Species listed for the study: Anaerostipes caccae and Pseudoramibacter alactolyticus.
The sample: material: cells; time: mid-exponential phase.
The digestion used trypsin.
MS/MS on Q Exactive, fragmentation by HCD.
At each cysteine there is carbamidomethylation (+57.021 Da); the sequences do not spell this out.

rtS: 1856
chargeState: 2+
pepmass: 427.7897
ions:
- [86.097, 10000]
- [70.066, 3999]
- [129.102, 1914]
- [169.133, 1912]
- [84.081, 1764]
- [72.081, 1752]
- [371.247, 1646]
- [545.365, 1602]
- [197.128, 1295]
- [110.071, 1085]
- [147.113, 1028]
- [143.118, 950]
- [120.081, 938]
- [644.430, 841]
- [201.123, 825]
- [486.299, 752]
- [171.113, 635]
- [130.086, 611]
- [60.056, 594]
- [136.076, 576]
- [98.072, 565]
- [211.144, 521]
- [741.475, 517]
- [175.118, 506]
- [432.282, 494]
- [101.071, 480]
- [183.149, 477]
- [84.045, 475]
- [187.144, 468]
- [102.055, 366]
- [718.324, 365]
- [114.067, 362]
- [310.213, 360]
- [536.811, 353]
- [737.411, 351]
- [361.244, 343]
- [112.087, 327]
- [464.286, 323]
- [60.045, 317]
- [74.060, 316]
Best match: IPVIATLK (near certain)
Modified residues: none | Calculated monoisotopic mass: 853.5637 Da | Error: +1.4 ppm | Share of listed intensity explained: 72% | Cleavages seen: 6 of 7 | From protein: ATP-dependent Clp protease ATP-binding subunit ClpX (clpX, E6MEH1) | Observed mass: 853.565 Da | Order not shown by the fragments: T6-L7
Fragment assignments: 147.113 (y1), 361.244 (y3), 432.282 (y4), 545.365 (y5), 644.430 (y6), 371.247 (y7 2+), 211.144 (b2), 310.213 (b3), 129.102 (y1-H2O), 130.086 (y1-NH3), 183.149 (a2), 169.133 (int. PV-CO), 197.128 (int. PV), 70.066 (Imm-P), 72.081 (Imm-V), 74.060 (Imm-T), 84.081 (Imm-K-NH3), 86.097 (Imm-L/I)